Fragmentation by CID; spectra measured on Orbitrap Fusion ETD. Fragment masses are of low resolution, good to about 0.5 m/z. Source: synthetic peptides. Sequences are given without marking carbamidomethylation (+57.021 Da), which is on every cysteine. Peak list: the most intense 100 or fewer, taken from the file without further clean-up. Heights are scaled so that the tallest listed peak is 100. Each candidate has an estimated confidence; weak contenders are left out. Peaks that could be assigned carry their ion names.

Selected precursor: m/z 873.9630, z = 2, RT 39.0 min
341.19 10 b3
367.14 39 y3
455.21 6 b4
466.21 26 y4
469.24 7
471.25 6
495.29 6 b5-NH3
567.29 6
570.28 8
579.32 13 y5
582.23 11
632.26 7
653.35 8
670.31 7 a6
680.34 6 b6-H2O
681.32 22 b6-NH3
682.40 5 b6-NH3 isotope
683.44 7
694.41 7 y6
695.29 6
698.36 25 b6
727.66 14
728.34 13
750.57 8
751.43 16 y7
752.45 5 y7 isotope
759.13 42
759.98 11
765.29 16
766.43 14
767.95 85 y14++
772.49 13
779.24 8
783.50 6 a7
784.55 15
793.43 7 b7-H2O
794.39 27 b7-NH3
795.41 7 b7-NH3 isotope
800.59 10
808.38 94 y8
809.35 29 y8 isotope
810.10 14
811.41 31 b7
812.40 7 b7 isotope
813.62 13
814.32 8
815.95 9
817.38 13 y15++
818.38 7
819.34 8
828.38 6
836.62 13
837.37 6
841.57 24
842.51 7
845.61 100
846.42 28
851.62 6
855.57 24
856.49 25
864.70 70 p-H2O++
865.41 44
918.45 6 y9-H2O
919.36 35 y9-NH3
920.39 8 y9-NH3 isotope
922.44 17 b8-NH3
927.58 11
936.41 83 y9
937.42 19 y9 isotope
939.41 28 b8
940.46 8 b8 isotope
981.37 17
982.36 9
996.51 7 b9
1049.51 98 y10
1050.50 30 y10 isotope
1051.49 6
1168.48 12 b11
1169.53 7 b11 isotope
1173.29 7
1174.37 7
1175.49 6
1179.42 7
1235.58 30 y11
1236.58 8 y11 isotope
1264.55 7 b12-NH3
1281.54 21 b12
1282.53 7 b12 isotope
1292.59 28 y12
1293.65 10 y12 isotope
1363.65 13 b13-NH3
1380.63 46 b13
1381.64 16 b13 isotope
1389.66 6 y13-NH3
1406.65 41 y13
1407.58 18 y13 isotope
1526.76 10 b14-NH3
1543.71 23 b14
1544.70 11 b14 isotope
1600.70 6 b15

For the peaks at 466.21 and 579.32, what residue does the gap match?
The two peaks differ by 113.11; this matches leucine or isoleucine (L/I), residue mass 113.08.

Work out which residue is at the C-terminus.
K = lysine.

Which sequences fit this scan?
* IVQNGWIQGGDIVYGK: 99%

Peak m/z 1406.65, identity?
The m/z 1406.65 peak is y13, meaning the last 13 residues (NGWIQGGDIVYGK), charge 1+.

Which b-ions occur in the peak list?
b3, b4, b6, b7, b8, b9, b11, b12, b13, b14 and b15.

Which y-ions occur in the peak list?
y3, y4, y5, y6, y7, y8, y9, y10, y11, y12, y13, y14 and y15.